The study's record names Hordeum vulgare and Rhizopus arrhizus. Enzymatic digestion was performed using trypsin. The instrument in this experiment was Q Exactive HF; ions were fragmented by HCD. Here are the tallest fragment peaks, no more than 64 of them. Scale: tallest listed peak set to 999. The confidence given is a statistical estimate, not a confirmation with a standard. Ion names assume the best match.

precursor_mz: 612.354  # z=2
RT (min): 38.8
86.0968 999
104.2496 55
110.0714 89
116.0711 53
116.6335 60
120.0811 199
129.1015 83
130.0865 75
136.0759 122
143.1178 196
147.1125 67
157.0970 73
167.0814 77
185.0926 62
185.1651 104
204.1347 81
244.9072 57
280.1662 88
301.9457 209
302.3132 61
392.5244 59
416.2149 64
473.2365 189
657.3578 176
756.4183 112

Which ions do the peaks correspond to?
147.1125 -> y1 +K, 204.1347 -> y2 +G, 416.2149 -> y4 +PD, 473.2365 -> y5 +G, 657.3578 -> y7 +AI, 129.1015 -> y1-18, 130.0865 -> y1-17, 143.1178 -> a2, 157.0970 -> PS-28 internal, 167.0814 -> PS-18 internal, 185.0926 -> PS internal, 86.0968 -> Imm-L/I

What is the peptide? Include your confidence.
GIPSLVAIGPDGK, 99%